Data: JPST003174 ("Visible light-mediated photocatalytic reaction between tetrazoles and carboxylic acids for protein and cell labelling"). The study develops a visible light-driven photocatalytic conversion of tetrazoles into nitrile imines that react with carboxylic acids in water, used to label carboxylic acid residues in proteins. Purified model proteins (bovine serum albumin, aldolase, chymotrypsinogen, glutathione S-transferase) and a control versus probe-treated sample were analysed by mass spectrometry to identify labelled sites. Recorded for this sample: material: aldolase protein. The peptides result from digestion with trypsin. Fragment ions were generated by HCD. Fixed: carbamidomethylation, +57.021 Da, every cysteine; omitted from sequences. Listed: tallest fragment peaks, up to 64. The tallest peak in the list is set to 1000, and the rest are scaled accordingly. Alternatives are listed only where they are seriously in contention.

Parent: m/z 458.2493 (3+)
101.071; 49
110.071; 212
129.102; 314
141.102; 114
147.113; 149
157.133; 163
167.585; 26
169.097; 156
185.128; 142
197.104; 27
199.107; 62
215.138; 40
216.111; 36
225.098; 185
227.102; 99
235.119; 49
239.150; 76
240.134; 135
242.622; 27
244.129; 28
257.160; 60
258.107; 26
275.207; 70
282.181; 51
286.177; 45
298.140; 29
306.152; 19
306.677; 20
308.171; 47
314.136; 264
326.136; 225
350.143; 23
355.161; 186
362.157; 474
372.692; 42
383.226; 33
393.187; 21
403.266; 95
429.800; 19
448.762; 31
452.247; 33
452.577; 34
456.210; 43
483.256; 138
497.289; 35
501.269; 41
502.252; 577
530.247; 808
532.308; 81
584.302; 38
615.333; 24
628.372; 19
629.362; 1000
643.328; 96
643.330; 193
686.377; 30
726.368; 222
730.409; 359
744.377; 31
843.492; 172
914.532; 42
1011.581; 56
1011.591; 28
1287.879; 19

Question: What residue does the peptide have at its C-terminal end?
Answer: That is lysine (K).

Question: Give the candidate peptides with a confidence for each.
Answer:
  HSHPALTPEQKK | 0.99

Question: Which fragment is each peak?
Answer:
Q immonium 101.071
H immonium 110.071
y1-H2O 129.102
internal-PA-CO 141.102
y1 147.113
internal-AL-CO 157.133
internal-PA 169.097
internal-AL 185.128
a2 197.104
internal-TP 199.107
internal-LT 215.138
b2 225.098
internal-PE 227.102
internal-HP 235.119
internal-QK 257.160
internal-EQ 258.107
y2 275.207
internal-PAL 282.181
internal-ALT 286.177
internal-PEQ 355.161
b3 362.157
b7^2 372.692
internal-PALT 383.226
internal-SHPA 393.187
y3 403.266
y8-H2O^2 448.762
prec-H2O^3 452.247
prec-NH3^3 452.577
internal-TPEQ 456.210
internal-PEQK 483.256
y9-H2O^2 497.289
a5 502.252
b5 530.247
y4 532.308
a6 615.333
y5 629.362
b6 643.330
b7-H2O 726.368
y6 730.409
b7 744.377
y7 843.492
y8 914.532
y9 1011.581

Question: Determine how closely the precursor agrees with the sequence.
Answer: Against the calculated m/z of 458.2492, the error is +0.1 ppm.